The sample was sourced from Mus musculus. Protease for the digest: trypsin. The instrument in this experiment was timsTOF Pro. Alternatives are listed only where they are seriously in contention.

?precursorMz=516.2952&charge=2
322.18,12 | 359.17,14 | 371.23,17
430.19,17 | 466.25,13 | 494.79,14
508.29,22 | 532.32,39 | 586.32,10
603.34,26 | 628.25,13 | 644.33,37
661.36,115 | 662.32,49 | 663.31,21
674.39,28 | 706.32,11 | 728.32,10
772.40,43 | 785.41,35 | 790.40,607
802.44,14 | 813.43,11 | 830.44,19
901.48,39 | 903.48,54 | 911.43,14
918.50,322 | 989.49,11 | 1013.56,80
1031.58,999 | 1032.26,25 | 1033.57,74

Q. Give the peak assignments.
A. 532.32 -> y4+ | 661.36 -> y5+ +E | 790.40 -> y6+ +E | 918.50 -> y7+ +K | 371.23 -> b3+ +LKE | 644.33 -> y5-NH3+ | 901.48 -> y7-NH3+ | 1031.58 -> precursor+

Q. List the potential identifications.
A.
#1 LKEEQTRK: almost certain

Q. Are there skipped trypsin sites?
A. 2 left uncut: after K2 and R7.